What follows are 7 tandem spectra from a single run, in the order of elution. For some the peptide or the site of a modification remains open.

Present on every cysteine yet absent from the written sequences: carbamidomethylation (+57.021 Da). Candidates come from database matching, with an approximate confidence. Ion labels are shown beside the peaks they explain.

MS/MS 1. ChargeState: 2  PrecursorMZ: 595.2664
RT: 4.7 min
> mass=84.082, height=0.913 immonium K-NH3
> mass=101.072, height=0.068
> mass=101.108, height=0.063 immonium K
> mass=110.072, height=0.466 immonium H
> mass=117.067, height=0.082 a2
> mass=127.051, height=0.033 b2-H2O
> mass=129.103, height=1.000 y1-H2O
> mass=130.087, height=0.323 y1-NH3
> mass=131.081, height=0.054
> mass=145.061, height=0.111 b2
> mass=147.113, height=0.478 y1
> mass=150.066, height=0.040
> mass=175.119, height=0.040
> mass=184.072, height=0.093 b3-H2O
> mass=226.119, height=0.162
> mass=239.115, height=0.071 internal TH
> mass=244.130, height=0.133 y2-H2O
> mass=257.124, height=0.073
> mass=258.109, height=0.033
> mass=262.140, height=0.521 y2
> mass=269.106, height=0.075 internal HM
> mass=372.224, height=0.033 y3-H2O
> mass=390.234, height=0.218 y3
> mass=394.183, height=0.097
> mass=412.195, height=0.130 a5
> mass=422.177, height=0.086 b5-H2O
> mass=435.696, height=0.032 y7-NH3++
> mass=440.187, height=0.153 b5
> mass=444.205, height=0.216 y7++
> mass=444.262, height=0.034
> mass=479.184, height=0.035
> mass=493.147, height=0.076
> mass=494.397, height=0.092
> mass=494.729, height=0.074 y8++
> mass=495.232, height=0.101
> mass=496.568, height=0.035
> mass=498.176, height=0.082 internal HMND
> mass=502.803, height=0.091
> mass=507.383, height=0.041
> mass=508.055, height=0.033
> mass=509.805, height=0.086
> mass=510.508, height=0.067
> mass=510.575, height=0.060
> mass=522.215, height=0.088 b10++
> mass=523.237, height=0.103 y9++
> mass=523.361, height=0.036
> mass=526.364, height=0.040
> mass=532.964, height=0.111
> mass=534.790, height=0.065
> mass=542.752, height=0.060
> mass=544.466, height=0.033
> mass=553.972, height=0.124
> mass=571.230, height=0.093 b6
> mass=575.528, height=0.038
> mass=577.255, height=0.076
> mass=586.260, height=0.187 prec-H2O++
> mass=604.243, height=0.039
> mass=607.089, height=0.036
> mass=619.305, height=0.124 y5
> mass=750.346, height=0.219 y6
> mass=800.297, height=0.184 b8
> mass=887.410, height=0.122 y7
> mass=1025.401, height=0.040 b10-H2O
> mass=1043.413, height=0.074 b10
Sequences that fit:
1. GSGTHMNDKDK 0.99
Calculated mass: 1188.5193 Da | Matched intensity: 77% | Bond coverage: 8 of 10 | Source protein: Basigin (Bsg, P18572)

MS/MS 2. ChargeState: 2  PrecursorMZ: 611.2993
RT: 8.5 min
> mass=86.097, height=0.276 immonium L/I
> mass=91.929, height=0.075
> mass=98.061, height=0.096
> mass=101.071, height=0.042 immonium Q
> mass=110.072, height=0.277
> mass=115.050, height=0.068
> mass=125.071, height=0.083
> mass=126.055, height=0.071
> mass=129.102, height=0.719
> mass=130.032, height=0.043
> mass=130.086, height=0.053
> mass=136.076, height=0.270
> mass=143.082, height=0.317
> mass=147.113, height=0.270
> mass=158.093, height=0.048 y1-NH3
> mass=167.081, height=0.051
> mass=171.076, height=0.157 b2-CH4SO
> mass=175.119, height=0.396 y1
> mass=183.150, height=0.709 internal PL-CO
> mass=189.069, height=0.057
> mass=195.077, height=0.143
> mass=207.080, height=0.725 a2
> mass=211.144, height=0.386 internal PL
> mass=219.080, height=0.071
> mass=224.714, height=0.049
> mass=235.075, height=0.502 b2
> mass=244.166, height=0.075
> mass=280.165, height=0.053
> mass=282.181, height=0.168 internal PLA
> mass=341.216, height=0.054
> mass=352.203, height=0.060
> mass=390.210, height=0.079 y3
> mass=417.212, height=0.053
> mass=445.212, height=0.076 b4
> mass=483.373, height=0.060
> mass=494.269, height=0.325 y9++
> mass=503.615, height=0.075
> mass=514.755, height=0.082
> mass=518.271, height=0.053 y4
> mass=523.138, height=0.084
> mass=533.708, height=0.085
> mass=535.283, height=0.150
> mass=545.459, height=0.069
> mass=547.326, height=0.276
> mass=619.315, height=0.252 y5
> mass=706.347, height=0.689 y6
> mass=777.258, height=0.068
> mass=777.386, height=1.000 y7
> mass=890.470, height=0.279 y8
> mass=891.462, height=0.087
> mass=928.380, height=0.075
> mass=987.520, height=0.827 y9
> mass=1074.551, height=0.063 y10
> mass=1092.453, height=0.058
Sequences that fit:
1. M[Oxidation]SPLASTQSQR 0.99
Calculated mass: 1220.5819 Da | Matched intensity: 63% | Bond coverage: 9 of 10 | Source protein: Endonuclease domain-containing 1 protein (Endod1, Q8C522)

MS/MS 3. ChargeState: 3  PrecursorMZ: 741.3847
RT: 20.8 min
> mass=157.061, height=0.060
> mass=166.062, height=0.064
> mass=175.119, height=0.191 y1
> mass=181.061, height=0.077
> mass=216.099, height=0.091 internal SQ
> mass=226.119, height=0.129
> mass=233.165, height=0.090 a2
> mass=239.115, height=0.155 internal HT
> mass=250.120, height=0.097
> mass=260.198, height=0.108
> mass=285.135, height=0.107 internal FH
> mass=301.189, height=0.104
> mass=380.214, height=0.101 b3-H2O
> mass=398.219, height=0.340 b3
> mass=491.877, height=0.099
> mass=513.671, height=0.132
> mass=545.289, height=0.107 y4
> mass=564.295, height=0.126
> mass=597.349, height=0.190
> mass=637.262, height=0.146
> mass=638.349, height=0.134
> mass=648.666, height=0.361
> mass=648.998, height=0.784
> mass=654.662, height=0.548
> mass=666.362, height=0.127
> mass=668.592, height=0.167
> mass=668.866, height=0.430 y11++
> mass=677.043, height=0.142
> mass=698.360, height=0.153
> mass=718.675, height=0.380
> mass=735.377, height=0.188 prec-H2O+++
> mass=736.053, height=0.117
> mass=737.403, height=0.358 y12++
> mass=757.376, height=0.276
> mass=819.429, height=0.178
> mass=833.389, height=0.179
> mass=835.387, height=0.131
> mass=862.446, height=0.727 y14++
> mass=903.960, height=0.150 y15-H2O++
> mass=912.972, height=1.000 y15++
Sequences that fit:
1. LFHTSYHSQAVHIRPICR 0.90
Calculated mass: 2221.1327 Da | Matched intensity: 45% | Bond coverage: 6 of 17 | Source protein: GPI-anchor transamidase component PIGT (Pigt, Q8BXQ2)

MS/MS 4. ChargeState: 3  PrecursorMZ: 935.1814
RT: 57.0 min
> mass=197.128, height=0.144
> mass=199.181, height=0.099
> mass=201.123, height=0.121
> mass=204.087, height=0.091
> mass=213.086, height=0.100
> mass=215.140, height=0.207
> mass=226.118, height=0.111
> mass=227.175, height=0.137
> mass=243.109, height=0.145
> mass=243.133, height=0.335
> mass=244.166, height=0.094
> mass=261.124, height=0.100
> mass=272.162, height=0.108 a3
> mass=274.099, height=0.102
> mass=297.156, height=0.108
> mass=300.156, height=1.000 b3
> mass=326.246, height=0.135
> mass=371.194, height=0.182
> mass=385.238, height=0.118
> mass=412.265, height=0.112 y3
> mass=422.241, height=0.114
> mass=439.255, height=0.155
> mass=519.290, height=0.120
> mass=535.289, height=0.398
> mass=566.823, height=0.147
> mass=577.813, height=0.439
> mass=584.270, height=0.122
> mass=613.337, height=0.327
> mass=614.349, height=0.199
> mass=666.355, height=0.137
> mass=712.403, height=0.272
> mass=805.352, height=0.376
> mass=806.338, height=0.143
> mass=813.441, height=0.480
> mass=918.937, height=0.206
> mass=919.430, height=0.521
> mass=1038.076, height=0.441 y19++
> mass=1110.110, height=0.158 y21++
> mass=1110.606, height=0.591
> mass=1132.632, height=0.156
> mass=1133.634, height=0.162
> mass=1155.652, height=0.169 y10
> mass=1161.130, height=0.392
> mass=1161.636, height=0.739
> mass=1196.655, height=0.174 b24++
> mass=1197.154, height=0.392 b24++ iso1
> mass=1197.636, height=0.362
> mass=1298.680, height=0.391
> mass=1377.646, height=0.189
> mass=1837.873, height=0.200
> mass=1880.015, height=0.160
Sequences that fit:
1. IGEIATGSPVSTELGHVLIEISSTHKK 0.60

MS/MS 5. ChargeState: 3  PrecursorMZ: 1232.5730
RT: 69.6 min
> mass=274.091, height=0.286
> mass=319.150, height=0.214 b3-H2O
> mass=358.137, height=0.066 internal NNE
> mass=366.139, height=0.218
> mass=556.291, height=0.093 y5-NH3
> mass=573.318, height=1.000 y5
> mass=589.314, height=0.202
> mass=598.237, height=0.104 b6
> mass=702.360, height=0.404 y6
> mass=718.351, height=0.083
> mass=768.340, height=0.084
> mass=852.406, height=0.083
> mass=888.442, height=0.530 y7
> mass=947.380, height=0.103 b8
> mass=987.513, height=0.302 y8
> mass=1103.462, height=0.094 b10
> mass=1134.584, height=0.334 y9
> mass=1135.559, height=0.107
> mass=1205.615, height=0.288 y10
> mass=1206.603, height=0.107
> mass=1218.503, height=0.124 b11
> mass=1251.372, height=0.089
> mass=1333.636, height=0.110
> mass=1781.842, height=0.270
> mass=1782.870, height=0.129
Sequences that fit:
1. HAQGGM[Oxidation]WYGVDINNENIADNFQAFVWEPAMVR 0.90
Calculated mass: 3694.6722 Da | Matched intensity: 67% | Bond coverage: 10 of 31 | Source protein: T-complex protein 1 subunit eta (Cct7, P80313)

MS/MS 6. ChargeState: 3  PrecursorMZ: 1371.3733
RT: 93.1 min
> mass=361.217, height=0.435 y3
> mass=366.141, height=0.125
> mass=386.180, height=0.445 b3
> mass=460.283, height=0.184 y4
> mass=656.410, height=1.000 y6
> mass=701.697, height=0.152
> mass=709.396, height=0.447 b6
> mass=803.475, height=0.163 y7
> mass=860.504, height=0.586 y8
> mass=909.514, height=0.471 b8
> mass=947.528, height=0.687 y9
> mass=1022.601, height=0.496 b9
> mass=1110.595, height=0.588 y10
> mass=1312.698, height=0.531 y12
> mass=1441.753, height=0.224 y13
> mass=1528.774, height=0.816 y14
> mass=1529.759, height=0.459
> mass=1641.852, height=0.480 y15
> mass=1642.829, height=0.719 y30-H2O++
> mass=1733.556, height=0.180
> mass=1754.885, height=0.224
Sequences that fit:
1. RNDPLLTVLTQDSMTVEDVETIISETTYSGFPVVVSR 0.90
Calculated mass: 4111.0671 Da | Matched intensity: 88% | Bond coverage: 15 of 36 | Source protein: H(+)/Cl(-) exchange transporter 5 (Clcn5, Q9WVD4)

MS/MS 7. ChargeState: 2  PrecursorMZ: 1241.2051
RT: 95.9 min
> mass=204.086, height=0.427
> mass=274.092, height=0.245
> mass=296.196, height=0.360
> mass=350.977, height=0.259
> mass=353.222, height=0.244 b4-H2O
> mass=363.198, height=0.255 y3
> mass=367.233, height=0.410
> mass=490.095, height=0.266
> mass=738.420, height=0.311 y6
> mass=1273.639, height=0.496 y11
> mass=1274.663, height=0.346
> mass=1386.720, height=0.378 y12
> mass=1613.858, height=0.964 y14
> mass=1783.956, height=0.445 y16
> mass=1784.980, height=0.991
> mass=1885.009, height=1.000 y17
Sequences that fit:
1. LAVSILTGINLLAYVSDLVYSTR 0.90
Calculated mass: 2480.3890 Da | Matched intensity: 55% | Bond coverage: 7 of 22 | Source protein: Myeloid-associated differentiation marker (Myadm, O35682)

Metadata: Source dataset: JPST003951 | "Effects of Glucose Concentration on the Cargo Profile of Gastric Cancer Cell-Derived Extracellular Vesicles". Species: Mus musculus. The study asks how glucose availability shapes the cargo of extracellular vesicles released by gastric cancer cells. GAN-KP mouse gastric cancer cells were cultured in normal glucose, high glucose or long-term high glucose (a model of chronic diabetes), and EVs from the conditioned media were profiled by proteomics and transcriptomics. The proteins were cleaved with trypsin. The measurements were made on Q Exactive.